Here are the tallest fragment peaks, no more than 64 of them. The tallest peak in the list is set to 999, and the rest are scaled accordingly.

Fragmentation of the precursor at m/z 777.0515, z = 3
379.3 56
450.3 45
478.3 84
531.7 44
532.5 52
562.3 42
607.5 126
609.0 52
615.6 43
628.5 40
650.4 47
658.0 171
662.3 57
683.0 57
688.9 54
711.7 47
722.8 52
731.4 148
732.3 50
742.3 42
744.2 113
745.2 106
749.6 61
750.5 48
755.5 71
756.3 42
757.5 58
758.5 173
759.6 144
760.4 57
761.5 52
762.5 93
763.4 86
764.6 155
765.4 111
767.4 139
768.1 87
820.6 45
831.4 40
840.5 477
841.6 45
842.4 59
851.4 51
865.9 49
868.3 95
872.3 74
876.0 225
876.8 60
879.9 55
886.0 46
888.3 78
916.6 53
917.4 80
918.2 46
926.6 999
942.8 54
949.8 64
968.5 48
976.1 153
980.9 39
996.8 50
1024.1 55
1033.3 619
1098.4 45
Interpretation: TYNVTAMSFTPDEIVEEVRK (99%)
PTMs: none
Molecular formula: C102H161N25O35S
Calculated monoisotopic mass: 2328.1308 Da
Precursor mass error: +0.8 ppm
Explained intensity: 50%
Cleavages seen: 7 of 19
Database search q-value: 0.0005
Order not fixed by the main ion series: T1-Y2, M7-S8, T10-K20
Fragment matches:
b3 379.3
b4 478.3
b5-NH3 562.3
y10^2+ or b11^2+ 607.5
b6 650.4
y11^2+ 658.0
y12^2+ 731.4
y14^2+ 840.5
b8 868.3
y15^2+ 876.0
y16-H2O^2+ 917.4
y16^2+ 926.6
y17^2+ 976.1
y18^2+ 1033.3

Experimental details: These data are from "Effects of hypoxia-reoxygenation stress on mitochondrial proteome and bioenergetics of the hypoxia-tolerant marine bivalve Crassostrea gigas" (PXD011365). Material from Magallana gigas was analysed. Sample conditions: material: gill mitochondria. Cleavage enzyme: trypsin. Peptide fragmentation: CID. Fragments were measured at unit resolution, so match them within 0.5 m/z.